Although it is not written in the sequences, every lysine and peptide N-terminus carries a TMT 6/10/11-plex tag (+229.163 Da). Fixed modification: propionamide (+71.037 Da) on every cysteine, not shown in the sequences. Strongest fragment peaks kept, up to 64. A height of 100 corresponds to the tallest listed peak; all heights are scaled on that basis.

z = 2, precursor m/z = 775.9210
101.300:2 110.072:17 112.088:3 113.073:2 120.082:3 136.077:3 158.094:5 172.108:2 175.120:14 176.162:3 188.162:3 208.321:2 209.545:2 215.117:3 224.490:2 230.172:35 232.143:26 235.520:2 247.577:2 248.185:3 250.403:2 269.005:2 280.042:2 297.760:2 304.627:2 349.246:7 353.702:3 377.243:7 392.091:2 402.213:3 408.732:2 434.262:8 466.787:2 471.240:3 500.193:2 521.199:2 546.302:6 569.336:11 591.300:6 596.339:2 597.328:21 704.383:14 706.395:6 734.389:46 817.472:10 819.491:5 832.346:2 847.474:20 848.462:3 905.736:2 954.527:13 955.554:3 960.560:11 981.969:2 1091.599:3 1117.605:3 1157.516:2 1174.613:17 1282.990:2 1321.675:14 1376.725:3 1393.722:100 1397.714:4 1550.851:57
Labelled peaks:
ion	m/z
imm. H	110.072
imm. R-NH3	112.088
imm. F	120.082
imm. Y	136.077
y1-NH3	158.094
y1	175.120
y2-NH3	215.117
whole tag	230.172
y2	232.143
a1	349.246
b1	377.243
b2	434.262
GYHI internal	471.240
b7²⁺	546.302
a3	569.336
y5	591.300
b3	597.328
y6	704.383
a4	706.395
b4	734.389
y7	817.472
b5	847.474
y8	954.527
b6	960.560
b7	1091.599
y10	1174.613
b10	1376.725
precursor	1550.851
Peptide call: FGYHIIMVEGR
Reliability: 99%
Lower-ranked matches: n/a
Elemental formula: C69[13C]4H112N17[15N]O17S
Backbone bonds with an ion: 9 of 10
Species: Mus musculus
Order not shown by the fragments: V8-E9

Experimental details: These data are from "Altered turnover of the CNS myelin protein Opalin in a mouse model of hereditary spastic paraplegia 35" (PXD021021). The specimen is from Mus musculus. Experimental condition: material: brain myelin; mixed conditions: wild type and FA2H knockout at 6, 13 and 17 months. Cleaved with trypsin. The instrument in this experiment was LTQ Orbitrap Velos. Charge deconvolution was applied to those fragments whose charge was readable.